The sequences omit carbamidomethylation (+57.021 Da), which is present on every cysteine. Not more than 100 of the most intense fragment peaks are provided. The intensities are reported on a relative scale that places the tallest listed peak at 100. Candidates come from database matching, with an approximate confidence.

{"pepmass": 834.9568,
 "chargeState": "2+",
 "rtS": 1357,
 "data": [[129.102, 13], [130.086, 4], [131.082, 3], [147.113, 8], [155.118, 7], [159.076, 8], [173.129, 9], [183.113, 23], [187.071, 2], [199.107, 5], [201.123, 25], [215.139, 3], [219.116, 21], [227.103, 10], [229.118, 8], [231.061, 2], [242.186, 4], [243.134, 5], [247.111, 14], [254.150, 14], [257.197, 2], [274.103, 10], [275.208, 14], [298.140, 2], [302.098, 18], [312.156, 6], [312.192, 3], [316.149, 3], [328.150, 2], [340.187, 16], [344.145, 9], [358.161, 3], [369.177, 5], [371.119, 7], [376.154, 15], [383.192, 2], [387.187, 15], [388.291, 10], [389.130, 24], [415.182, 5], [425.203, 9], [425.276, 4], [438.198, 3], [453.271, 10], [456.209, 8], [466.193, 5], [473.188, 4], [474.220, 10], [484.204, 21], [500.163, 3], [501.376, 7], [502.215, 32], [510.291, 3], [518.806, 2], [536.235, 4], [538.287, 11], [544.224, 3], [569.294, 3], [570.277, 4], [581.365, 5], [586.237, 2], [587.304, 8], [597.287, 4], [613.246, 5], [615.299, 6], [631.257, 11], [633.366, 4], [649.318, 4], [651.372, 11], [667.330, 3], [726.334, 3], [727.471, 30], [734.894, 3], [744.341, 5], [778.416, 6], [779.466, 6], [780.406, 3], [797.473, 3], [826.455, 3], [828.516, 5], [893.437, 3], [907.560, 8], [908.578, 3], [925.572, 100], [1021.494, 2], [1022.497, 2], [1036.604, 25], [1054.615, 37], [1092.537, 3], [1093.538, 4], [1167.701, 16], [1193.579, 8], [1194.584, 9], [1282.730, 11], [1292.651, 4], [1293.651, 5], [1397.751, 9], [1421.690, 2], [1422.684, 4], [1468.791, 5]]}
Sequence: LSADDIEPTPEIIKK [high]
Elemental formula: C74H125N17O26 | Calculated mass: 1667.8982 Da | Mass error: +0.5 ppm | Matched intensity: 76% | Bond coverage: 13 of 14 | Protein's organism: Acetivibrio thermocellus | Observed mass: 1667.899 Da | Residues the ladder does not order: P10-E11
Fragment matches: 129.102: y(1)-H2O, 130.086: y(1)-NH3, 131.082: int SA-CO, 147.113: y(1), 159.076: int SA, 173.129: a(2), 183.113: b(2)-H2O, 187.071: int AD, 199.107: int PT, 201.123: b(2), 215.139: int IE-CO, 227.103: int EP, 229.118: int DI, 231.061: int DD, 242.186: int IK, 243.134: int IE, 254.150: b(3)-H2O, 257.197: y(2)-H2O, 274.103: int SAD, 275.208: y(2), 302.098: int ADD, 328.150: int EPT, 340.187: int IEP, 344.145: int DDI, 358.161: int DIE, 369.177: b(4)-H2O, 387.187: b(4), 388.291: y(3), 389.130: int SADD, 415.182: int ADDI, 425.203: int EPTP, 453.271: int PEII, 473.188: int DDIE, 474.220: a(5), 484.204: b(5)-H2O, 501.376: y(4), 502.215: b(5), 518.806: y(9)-H2O²⁺, 538.287: int PTPEI, 581.365: int PEIIK, 587.304: a(6), 597.287: b(6)-H2O, 615.299: b(6), 651.372: int PTPEII, 726.334: b(7)-H2O, 727.471: y(6), 734.894: y(13)²⁺, 744.341: b(7), 778.416: y(14)²⁺, 828.516: y(7), 907.560: y(8)-H2O, 925.572: y(8), 1036.604: y(9)-H2O, 1054.615: y(9), 1167.701: y(10), 1282.730: y(11), 1397.751: y(12), 1468.791: y(13)

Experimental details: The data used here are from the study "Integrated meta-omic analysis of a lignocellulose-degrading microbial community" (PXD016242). Recorded for this sample: organism: SEM1b microbial consortium (Ruminiclostridium thermocellum, Coprothermobacter proteolyticus, Methanothermobacter thermautotrophicus and others); material: cells from culture; medium: spruce cellulose medium; time: 13 h. Proteins were cut into peptides with trypsin. Peptides were fragmented with HCD and the spectra were recorded on Q Exactive.